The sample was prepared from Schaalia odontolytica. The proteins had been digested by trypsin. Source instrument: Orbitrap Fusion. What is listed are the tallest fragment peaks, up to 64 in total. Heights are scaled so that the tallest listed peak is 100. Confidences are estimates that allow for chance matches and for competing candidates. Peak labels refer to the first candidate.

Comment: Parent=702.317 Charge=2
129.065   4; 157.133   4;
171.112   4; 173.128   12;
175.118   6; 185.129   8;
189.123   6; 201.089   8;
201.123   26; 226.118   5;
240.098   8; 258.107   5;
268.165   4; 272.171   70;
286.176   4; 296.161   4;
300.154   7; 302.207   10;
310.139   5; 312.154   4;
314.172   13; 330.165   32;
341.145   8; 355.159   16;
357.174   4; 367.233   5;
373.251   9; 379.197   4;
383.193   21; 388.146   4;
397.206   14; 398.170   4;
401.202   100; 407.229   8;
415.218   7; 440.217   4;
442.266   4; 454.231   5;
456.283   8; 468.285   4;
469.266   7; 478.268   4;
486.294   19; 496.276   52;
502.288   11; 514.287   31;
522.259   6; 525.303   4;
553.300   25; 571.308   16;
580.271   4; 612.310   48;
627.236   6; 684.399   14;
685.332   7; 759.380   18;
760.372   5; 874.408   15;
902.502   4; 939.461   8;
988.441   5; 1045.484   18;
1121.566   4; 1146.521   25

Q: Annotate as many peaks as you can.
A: y1 +R (175.118), y2 +P (272.171), y5 +PQD (612.310), y6 +F (759.380), y7 +D (874.408), y8 +N (988.441), y9 +G (1045.484), y10 +T (1146.521), b2 +EQ (258.107), b2-H2O (240.098), b3-H2O (341.145), b4-H2O (398.170), b6-H2O (627.236), TGND internal (388.146)

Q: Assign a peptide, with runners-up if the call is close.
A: EQTGNDFPQDPR
Assignment confidence: 0.99

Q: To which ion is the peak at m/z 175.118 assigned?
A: The peak at m/z 175.118 belongs to y1, i.e. the last residue (R), charge 1+.

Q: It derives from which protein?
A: Pyruvate, phosphate dikinase (APY09_03995, A0A0V8RZS2), residues 188 to 199 (shared; other genes: 1).

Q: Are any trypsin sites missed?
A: No missed cleavages.

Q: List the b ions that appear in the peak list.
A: b2.